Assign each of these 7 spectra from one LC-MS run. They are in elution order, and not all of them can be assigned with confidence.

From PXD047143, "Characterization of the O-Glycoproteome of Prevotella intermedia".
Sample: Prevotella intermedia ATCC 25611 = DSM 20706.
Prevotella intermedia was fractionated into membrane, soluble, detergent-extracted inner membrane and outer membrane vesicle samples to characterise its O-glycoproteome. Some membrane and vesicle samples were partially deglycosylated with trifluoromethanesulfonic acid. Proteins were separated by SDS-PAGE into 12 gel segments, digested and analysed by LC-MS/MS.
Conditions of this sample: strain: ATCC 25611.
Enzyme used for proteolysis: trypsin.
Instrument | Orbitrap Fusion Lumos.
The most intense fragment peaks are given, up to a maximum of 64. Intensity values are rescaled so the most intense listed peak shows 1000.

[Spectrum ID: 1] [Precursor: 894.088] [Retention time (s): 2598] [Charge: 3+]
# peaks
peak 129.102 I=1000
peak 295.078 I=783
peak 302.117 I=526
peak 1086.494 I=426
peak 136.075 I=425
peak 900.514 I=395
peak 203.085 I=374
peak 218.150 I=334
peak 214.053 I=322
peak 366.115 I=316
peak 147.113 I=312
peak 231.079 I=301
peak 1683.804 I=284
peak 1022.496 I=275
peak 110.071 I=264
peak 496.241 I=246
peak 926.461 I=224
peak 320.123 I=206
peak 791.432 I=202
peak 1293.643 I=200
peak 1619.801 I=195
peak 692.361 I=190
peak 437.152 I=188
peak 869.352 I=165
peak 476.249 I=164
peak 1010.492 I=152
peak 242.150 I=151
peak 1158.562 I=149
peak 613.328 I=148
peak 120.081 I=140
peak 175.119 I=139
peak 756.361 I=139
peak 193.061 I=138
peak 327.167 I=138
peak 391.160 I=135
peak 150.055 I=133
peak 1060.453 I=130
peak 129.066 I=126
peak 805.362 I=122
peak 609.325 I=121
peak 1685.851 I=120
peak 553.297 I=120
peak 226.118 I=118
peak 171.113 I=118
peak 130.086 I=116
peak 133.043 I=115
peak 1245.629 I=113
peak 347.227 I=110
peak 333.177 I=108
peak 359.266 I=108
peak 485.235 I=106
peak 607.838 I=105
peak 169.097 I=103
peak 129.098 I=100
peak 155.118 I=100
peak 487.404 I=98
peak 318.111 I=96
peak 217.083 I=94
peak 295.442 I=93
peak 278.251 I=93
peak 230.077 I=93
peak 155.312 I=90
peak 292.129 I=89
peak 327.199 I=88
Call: MM(+31.99)AAGFDIKPTQSAIC(+57.02)AVM(+15.99)LYDAK
Reliability: low
Runners-up: M(+31.99)MAAGFDIKPTQSAIC(+57.02)AVM(+15.99)LYDAK - very low
These differ only in where the modification sits.
Protein match: 2-amino-3-ketobutyrate coenzyme A ligase (kbl, A0A2G9II59)
Peak identities under the best match: immonium F = 120.081, y1-H2O = 129.102, y1-NH3 = 130.086, immonium C(cam) = 133.043, immonium Y = 136.075, y1 = 147.113, y2 = 218.150, b2 = 295.078, internal GFD = 320.123, internal PTQ = 327.167, y3 = 333.177, b3 = 366.115, internal AGFD = 391.160, b4 = 437.152, internal PTQSA = 485.235, y4 = 496.241, y5 = 609.325, y6-CH4SO = 692.361, y6 = 756.361, y7-CH4SO = 791.432, b8 = 869.352, y8 = 926.461, y9-CH4SO = 1022.496, y9 = 1086.494, y12-CH4SO = 1293.643, y15-CH4SO = 1619.801, y15 = 1683.804

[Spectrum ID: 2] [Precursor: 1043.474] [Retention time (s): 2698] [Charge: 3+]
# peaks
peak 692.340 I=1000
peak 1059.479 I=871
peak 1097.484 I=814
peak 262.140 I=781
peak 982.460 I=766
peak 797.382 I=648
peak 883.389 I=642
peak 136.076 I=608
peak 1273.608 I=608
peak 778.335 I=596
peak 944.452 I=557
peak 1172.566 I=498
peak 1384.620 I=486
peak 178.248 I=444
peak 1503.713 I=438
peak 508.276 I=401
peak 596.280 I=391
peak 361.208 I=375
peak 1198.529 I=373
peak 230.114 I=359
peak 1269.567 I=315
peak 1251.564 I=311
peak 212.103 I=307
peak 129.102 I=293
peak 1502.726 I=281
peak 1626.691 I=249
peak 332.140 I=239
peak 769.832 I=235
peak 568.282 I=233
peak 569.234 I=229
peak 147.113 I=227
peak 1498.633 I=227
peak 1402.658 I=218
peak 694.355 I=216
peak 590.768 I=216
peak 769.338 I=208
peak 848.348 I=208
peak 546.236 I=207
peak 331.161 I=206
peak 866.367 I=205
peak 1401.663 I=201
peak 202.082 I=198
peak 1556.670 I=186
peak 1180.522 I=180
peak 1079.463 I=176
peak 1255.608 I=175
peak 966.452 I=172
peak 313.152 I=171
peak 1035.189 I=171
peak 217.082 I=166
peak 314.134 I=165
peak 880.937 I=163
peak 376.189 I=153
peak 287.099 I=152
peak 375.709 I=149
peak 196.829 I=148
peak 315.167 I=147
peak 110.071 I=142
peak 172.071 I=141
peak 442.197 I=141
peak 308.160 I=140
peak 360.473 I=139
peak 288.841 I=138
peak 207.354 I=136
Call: NSLSGHGTEVDTADNGATQTLDFSW(+15.99)FVDK
Reliability: low
Peak identities: immonium H = 110.071, y1-H2O = 129.102, y1 = 147.113, internal NG = 172.071, b2 = 202.082, internal TQ-H2O = 212.103, internal DT = 217.082, internal TQ = 230.114, y2 = 262.140, internal DNG = 287.099, internal TQT-H2O = 313.152, b3 = 315.167, internal TQT = 331.161, y3 = 361.208, internal LDF = 376.189, b9++ = 442.197, y4 = 508.276, a6 = 568.282, b12-H2O++ = 590.768, b6 = 596.280, y5-H2O = 692.340, b16++ = 778.335, y6 = 797.382, b9-NH3 = 866.367, b9 = 883.389, y7 = 944.452, b10 = 982.460, y8 = 1059.479, b11-H2O = 1079.463, b11 = 1097.484, y9 = 1172.566, b12-H2O = 1180.522, b12 = 1198.529, b13-H2O = 1251.564, y10-H2O = 1255.608, b13 = 1269.567, y10 = 1273.608, y11 = 1401.663, y11 isotope = 1402.658, b15 = 1498.633, y12 = 1502.726, b17 = 1626.691

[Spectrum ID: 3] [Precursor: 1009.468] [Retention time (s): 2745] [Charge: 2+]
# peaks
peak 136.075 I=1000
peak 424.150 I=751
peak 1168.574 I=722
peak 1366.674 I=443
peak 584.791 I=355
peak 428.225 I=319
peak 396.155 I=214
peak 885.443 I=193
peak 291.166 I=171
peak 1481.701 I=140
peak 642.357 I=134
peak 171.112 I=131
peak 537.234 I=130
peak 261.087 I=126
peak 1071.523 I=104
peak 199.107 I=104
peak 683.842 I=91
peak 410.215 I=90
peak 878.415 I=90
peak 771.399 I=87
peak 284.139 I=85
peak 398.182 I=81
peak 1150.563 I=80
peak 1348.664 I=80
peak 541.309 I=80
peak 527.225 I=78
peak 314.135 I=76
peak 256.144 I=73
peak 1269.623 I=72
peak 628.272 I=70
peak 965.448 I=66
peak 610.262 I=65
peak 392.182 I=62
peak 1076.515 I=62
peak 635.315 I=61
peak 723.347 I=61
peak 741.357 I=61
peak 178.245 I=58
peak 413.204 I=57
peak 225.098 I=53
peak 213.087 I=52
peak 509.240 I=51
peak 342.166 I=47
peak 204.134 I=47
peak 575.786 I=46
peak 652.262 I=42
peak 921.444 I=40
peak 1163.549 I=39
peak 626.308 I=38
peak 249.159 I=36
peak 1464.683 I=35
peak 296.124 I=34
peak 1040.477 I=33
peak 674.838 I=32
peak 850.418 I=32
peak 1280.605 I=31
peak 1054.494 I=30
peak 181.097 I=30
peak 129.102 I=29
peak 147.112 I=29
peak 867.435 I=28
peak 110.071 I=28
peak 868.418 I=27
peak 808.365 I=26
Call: YD(-18.01)YIDPTPWNETIHSGK
Reliability: fairly high
Theoretical neutral mass: 2016.9218 Da | Matched intensity: 90% | Residues the ladder does not order: Y1-D2
Peak identities: immonium H = 110.071, y1-H2O = 129.102, immonium Y = 136.075, y1 = 147.112, internal PT-CO = 171.112, internal PT-H2O = 181.097, internal PT = 199.107, y2 = 204.134, internal DP = 213.087, internal HS = 225.098, internal PW-CO = 256.144, b2 = 261.087, internal PW = 284.139, y3 = 291.166, internal DPT-H2O = 296.124, internal DPT = 314.135, internal YID = 392.182, a3 = 396.155, internal PWN = 398.182, y4-H2O = 410.215, b3 = 424.150, y4 = 428.225, a4 = 509.240, internal PWNE = 527.225, b4 = 537.234, y5 = 541.309, y10-H2O++ = 575.786, y10++ = 584.791, y11-H2O++ = 626.308, internal PWNET = 628.272, y11++ = 635.315, y6 = 642.357, b5 = 652.262, y12-H2O++ = 674.838, y12++ = 683.842, y13++ = 741.357, y7 = 771.399, y8-H2O = 867.435, y8-NH3 = 868.418, y8 = 885.443, y9-NH3 = 1054.494, y9 = 1071.523, y10-H2O = 1150.563, y10 = 1168.574, y11 = 1269.623, y12-H2O = 1348.664, y12 = 1366.674, y13-NH3 = 1464.683, y13 = 1481.701

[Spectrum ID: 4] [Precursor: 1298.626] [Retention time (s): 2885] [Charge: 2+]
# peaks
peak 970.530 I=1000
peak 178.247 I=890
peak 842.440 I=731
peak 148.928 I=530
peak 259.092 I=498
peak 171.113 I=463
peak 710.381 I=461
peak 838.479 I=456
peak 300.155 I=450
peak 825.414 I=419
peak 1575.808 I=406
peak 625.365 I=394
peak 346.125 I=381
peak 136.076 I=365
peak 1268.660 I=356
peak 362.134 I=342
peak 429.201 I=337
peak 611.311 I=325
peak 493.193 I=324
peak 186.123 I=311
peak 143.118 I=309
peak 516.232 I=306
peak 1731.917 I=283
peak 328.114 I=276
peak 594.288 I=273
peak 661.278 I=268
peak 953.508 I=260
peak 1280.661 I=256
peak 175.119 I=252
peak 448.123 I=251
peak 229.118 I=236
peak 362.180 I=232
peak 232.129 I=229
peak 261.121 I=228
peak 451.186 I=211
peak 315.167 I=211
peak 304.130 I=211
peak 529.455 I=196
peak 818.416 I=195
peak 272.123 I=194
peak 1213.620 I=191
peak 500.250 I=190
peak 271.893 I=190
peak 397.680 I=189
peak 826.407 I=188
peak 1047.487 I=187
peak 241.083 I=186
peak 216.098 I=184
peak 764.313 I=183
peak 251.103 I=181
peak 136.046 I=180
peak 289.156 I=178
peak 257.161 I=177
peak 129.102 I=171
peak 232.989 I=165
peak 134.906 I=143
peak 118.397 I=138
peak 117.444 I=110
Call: AVEESYADGVTDEFIKPITNANVN
Reliability: fairly high
Theoretical neutral mass: 2595.2340 Da | Matched intensity: 41% | Protein match: 2,3-bisphosphoglycerate-independent phosphoglycerate mutase (gpmI, A0A2D3NC18) | Cleavage: one end was not made by the enzyme | Residues the ladder does not order: A1-V2, Y6-D8, G9-V10, T11-I15, P17-N22, V23-N24
Peak identities: immonium Y = 136.076, a2 = 143.118, b2 = 171.113, y2 = 232.129, internal DGV = 272.123, b3 = 300.155, internal EES-H2O = 328.114, internal EES = 346.125, b4 = 429.201, internal ESYA = 451.186, internal TDEF = 493.193, b5 = 516.232, b6-H2O = 661.278, y8-NH3 = 825.414, y8 = 842.440, y9-NH3 = 953.508, y9 = 970.530, y14 = 1575.808, y16 = 1731.917

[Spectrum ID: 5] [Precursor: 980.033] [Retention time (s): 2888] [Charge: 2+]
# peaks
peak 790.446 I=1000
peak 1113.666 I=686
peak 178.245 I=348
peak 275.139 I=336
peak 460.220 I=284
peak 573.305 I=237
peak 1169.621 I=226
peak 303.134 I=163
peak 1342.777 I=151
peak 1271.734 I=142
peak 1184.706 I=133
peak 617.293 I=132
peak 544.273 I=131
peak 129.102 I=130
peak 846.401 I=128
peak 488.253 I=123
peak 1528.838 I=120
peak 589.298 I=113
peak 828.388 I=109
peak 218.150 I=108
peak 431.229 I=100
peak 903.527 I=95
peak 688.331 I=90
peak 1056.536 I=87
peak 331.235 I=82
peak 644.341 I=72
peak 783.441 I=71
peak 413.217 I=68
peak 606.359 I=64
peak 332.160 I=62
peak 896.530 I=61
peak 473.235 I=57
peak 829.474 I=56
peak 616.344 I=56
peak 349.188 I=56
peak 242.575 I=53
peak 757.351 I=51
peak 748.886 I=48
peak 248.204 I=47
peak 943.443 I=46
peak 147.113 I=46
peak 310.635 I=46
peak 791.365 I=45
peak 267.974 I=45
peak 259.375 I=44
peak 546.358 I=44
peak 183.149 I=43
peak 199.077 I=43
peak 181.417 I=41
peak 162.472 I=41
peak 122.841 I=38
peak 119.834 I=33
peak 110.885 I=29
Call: (+26.02)-EFKGEASAPIIPSFQIAK
Reliability: fairly high
Theoretical neutral mass: 1958.0513 Da | Matched intensity: 78% | Residues the ladder does not order: E1-F2, P12-S13, F14-Q15
Peak identities: y1-H2O = 129.102, y1 = 147.113, y2 = 218.150, a2 = 275.139, b2 = 303.134, y3 = 331.235, internal PSF = 332.160, b3-H2O = 413.217, b3 = 431.229, internal PSFQ = 460.220, b4 = 488.253, internal PSFQI = 573.305, a5 = 589.298, y5 = 606.359, b5 = 617.293, internal PSFQIA = 644.341, b6 = 688.331, b7-H2O = 757.351, y7 = 790.446, b8-H2O = 828.388, b8 = 846.401, y8 = 903.527, b9 = 943.443, b10 = 1056.536, y10 = 1113.666, b11 = 1169.621, y11 = 1184.706, y12 = 1271.734, y13 = 1342.777, y15 = 1528.838

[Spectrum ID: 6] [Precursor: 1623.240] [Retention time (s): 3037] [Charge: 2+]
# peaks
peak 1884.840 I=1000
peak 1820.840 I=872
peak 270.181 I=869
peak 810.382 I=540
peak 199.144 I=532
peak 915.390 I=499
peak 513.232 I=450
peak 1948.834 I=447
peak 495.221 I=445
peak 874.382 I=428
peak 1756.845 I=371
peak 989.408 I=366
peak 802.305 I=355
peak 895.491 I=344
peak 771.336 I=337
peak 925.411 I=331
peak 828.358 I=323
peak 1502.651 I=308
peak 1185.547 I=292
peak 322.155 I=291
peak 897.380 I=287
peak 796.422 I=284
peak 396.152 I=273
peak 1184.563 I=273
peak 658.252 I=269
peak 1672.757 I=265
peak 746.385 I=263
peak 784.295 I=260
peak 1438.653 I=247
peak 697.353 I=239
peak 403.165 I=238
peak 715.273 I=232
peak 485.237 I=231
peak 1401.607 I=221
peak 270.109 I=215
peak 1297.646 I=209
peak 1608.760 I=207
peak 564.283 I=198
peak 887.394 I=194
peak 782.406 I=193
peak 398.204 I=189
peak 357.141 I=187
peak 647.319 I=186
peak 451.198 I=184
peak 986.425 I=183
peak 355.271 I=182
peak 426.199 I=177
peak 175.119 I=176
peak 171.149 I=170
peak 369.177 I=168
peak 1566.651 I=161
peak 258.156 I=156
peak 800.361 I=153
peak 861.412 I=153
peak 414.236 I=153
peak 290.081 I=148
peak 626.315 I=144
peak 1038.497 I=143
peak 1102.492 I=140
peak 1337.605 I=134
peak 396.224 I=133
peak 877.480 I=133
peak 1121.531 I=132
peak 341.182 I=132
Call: VVAISGPDGVC(+57.02)EIPDGITPEMIDYMLEM(+15.99)R plus a sodium ion in place of a proton (+21.982 Da), site not determined
Reliability: low
Peak identities: a2 = 171.149, y1 = 175.119, b2 = 199.144, y2-CH4SO = 258.156, internal GPD = 270.109, b3 = 270.181, y2 = 322.155, internal SGPD = 357.141, internal PDGV = 369.177, internal C(+57.02)EI = 403.165, y3 = 451.198, y4 = 564.283, internal PDGVC(+57.02)E = 658.252, b9 = 796.422, b10-H2O = 877.480, b10 = 895.491, b12 = 1184.563, b13 = 1297.646, y12 = 1566.651, y16-CH4SO = 1884.840, y16 = 1948.834

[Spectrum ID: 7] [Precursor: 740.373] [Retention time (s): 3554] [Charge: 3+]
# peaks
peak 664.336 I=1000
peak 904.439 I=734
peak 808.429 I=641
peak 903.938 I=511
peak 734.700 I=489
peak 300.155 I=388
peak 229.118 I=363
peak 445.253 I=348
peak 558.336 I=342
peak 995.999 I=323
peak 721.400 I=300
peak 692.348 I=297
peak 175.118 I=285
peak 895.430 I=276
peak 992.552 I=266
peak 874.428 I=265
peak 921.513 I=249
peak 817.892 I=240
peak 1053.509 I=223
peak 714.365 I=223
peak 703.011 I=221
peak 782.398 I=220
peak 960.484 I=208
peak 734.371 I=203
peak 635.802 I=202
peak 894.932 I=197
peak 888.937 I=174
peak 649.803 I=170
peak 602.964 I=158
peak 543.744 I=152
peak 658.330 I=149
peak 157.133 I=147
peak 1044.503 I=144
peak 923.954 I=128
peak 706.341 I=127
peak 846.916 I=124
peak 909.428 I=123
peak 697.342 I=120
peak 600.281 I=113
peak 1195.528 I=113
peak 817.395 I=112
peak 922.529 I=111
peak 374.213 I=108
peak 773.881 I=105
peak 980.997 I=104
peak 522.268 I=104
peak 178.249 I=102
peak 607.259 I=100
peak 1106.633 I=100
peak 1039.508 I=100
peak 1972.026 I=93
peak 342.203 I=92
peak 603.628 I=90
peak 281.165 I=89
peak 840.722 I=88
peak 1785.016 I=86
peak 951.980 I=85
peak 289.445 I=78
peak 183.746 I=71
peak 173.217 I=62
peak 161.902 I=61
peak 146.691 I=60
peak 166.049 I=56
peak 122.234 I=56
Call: LDAINEYGSILALSYIAAQR with a calcium ion in place of two protons (+37.947 Da) (unlocalised)
Reliability: fairly high
Peak identities: y1 = 175.118, b2 = 229.118, b3 = 300.155, y3 = 374.213, y4 = 445.253, y5 = 558.336, y18+++ = 664.336, y6 = 721.400, parent-H2O+++ = 734.371, parent-NH3+++ = 734.700, y7 = 808.429, y15++ = 846.916, y16-H2O++ = 894.932, y16-NH3++ = 895.430, y16++ = 903.938, y16++ isotope = 904.439, y8 = 921.513, y17++ = 960.484, y9 = 992.552, y18++ = 995.999, y19-H2O++ = 1044.503, y19++ = 1053.509